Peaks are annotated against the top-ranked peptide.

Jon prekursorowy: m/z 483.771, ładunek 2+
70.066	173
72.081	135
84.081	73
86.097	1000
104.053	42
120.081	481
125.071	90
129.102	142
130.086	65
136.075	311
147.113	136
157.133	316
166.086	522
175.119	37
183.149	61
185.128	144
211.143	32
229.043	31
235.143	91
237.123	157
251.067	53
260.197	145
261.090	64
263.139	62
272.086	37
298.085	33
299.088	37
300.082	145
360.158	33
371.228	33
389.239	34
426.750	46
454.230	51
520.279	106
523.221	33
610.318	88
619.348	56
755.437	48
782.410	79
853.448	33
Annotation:
* 147.113 = y1
* 260.197 = y2
* 389.239 = y3
* 520.279 = y4
* 619.348 = y5
* 782.410 = y6
* 853.448 = y7
* 185.128 = b2
* 129.102 = y1-H2O
* 130.086 = y1-NH3
* 371.228 = y3-H2O
* 157.133 = a2
* 235.143 = internal-YV-CO
* 261.090 = internal-ME
* 263.139 = internal-YV
* 360.158 = internal-VME
* 523.221 = internal-YVME
* 72.081 = imm V
* 84.081 = imm K-NH3
* 86.097 = imm L/I
* 104.053 = imm M
* 136.075 = imm Y
Ranked matches: {"LAYVMELK": "confident, 99%"}
Formula: C45H75N9O12S; Backbone bonds with an ion: 7 of 7; Measured neutral mass: 965.527 Da

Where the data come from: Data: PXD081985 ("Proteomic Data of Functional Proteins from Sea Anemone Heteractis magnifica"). Sample conditions: organism: Heteractis magnifica; material: tentacle tissue. enzyme=trypsin. The instrument was Q Exactive, and the fragmentation method was HCD.